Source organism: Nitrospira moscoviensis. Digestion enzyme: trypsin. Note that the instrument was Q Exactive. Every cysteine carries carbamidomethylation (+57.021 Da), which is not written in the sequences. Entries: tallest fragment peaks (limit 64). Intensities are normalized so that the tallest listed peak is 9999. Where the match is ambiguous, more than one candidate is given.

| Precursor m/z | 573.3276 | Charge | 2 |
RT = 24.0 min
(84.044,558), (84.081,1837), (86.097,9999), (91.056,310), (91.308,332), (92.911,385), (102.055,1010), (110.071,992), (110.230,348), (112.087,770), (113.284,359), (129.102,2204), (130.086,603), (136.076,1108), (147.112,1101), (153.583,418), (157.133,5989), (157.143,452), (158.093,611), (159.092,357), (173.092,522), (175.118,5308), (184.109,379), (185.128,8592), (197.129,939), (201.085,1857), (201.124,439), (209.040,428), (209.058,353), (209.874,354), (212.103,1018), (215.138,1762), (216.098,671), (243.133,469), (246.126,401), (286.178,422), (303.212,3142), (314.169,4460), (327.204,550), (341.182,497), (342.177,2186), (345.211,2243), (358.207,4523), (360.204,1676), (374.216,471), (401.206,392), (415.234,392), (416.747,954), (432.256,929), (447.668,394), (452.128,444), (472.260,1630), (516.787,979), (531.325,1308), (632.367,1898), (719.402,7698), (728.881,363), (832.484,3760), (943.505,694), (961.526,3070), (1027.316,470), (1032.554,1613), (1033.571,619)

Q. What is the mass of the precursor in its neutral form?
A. 1144.641 Da = 2 × (m/z − 1.00728).

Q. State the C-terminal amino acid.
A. That is arginine (R).

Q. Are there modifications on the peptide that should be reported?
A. No, there is none to report.

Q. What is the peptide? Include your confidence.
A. LAELSTVEKR
Confidence: 0.99

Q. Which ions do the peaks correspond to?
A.
175.118 y1+ +R
303.212 y2+ +K
432.256 y3+ +E
531.325 y4+ +V
632.367 y5+ +T
719.402 y6+ +S
360.204 y6++
832.484 y7+ +L
416.747 y7++
961.526 y8+ +E
1032.554 y9+ +A
516.787 y9++
185.128 b2+ +LA
314.169 b3+ +E
158.093 y1-NH3+
472.260 y8-H2O++
157.133 a2+
286.178 a3+
173.092 AE-CO internal
201.085 AE internal
201.124 LS internal
215.138 EL-CO internal
243.133 EL internal
84.044 imm. E-H2O
84.081 imm. K-NH3
86.097 imm. L/I
102.055 imm. E
112.087 imm. R-NH3

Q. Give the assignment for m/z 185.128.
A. m/z 185.128 is identified as b2+, representing the first 2 residues (LA), charge 1+.

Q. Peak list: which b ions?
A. b2 and b3.